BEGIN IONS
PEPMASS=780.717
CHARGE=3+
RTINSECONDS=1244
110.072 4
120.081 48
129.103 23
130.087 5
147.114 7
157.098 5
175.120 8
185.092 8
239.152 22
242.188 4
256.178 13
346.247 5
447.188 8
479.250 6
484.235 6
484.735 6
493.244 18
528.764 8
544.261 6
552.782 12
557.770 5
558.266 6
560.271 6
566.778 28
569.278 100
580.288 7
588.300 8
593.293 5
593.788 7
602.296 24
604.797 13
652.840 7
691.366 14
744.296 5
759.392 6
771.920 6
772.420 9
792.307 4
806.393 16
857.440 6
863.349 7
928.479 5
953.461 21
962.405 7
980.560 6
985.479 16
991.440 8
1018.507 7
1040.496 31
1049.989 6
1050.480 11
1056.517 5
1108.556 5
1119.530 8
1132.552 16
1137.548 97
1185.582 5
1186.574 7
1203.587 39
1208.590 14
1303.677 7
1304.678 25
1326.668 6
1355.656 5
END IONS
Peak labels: y1 = 147.11, y3 = 346.25, y6 = 691.37, y7 = 806.39, y8 = 953.46, y9 = 1040.50, y10 = 1137.55, y10++ = 569.28, y11 = 1208.59, y11++ = 604.80, y12 = 1355.66, b2 = 242.19, b8 = 985.48, b8++ = 493.24, b9 = 1132.55, b9++ = 566.78, b10 = 1203.59, b10++ = 602.30, y1-H2O = 129.10, y1-NH3 = 130.09, y10-H2O = 1119.53, y10-H2O++ = 560.27, b8-H2O++ = 484.24, b8-NH3++ = 484.74, b9-H2O++ = 557.77, b9-NH3++ = 558.27, b10-H2O = 1185.58, b10-H2O++ = 593.29, b10-NH3++ = 593.79, PS-CO internal = 157.10, PS internal = 185.09, PSFD internal = 447.19, imm(H) = 110.07, imm(F) = 120.08
Call: LKHFENSEFAPSFDSEEAKK
Estimated probability: 99%
Modifications: none; Chemical formula: C105H154N26O35; Monoisotopic mass: 2339.1070 Da; Matched intensity: 72%; Bond coverage: 10 of 19; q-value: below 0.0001; Protein match: cytochrome-c3 hydrogenase (C3Y92_13765, A0A4P6HM32); Order not shown by the fragments: L1-K2, H3-E8, S15-E17, A18-K19

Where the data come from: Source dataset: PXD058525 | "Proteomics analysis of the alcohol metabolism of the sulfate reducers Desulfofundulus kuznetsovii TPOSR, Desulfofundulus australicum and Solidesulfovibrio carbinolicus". Experimental condition: material: cells; genotype: wild type; treatment: electron donor: methanol; dose: 20 mM; medium: sulfate basal medium with cobalt and vitamin B12; time: mid-exponential phase. The proteins had been digested by trypsin. For these measurements the instrument was Orbitrap Exploris 480 and fragmentation was done by HCD.